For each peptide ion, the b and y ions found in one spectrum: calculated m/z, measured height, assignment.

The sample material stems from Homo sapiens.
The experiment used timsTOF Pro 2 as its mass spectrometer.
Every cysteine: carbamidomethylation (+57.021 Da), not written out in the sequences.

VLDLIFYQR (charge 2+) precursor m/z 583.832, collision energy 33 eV
441.271 <100> "b4"
1067.588 <86> "y8"
466.241 <84> "y3"
613.309 <69> "y4"
328.187 <64> "b3"
726.393 <53> "y5"
839.477 <39> "y6"
954.504 <28> "y7"

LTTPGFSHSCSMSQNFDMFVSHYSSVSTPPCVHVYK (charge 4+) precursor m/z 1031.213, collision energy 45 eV
891.882 <100> "b16^2"
999.508 <79> "y8"
500.258 <66> "y8^2"
761.327 <54> "b14^2"
546.303 <43> "y4"
902.455 <43> "y7"
1187.588 <39> "y10"
1047.509 <36> "y18^2"
645.372 <31> "y5"
403.205 <28> "y6^2"

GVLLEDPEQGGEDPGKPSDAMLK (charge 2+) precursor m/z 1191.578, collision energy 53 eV
1043.555 <100> "y10"
853.430 <92> "b8"
391.237 <64> "y3"
462.274 <61> "y4"
577.301 <54> "y5"
383.265 <45> "b4"
1224.574 <45> "b12"
627.335 <43> "b6"
761.386 <32> "y7"
1158.582 <8> "y11"

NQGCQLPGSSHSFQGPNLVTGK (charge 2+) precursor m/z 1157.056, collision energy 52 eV
701.304 <100> "b6"
942.410 <58> "b9"
588.219 <58> "b5"
913.510 <46> "y9"
1029.442 <40> "b10"
305.182 <39> "y3"
1147.611 <37> "y11"
785.452 <27> "y8"

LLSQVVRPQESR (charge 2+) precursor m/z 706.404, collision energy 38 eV
616.305 <100> "y5"
796.504 <87> "b7"
541.334 <68> "b5"
1150.658 <28> "b10"
1237.690 <18> "b11"

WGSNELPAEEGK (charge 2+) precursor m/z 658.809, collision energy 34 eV
630.309 <100> "y6"
462.219 <30> "y4"
574.226 <29> "b5"
333.177 <27> "y3"
743.393 <26> "y7"
533.257 <21> "y5"
986.479 <21> "y9"
1130.532 <19> "y11"
687.310 <18> "b6"
445.183 <17> "b4"
244.108 <15> "b2"
1073.511 <14> "y10"
331.140 <13> "b3"
784.362 <11> "b7"
872.436 <8> "y8"
855.400 <7> "b8"
984.442 <7> "b9"
1170.506 <3> "b11"

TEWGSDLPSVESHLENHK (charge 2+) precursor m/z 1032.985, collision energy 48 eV
640.341 <100> "y5"
864.432 <63> "y7"
789.341 <60> "b7"
1276.628 <54> "y11"
1389.712 <37> "y12"
417.177 <8> "b3"

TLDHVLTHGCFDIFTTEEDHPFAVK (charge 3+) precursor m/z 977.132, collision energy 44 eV
698.819 <100> "b12^2"
780.425 <94> "b7"
1075.486 <91> "y18^2"
467.225 <86> "b4"
978.446 <78> "y16^2"
637.307 <71> "y11^2"
755.361 <70> "b13^2"
698.398 <57> "y6"
561.340 <55> "y5"
828.896 <54> "b14^2"
1420.674 <51> "y12"
1414.671 <48> "y24^2"
641.306 <47> "b11^2"
1273.606 <46> "y11"
566.293 <41> "b5"
679.377 <41> "b6"
917.484 <41> "b8"
1172.558 <39> "y10"
1071.510 <15> "y9"

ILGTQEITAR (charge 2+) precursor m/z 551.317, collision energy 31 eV
875.458 <100> "y8"
717.389 <91> "y6"
513.303 <70> "b5"
589.330 <69> "y5"
988.542 <35> "y9"
460.288 <23> "y4"
818.437 <23> "y7"

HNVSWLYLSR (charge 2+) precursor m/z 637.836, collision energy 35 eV
1023.562 <100> "y8"
252.109 <95> "b2"
651.382 <84> "y5"
924.494 <71> "y7"
624.289 <58> "b5"
375.235 <58> "y3"
900.436 <53> "b7"
837.462 <52> "y6"
1137.605 <51> "y9"
351.178 <46> "b3"
538.298 <46> "y4"
438.210 <43> "b4"
1013.520 <33> "b8"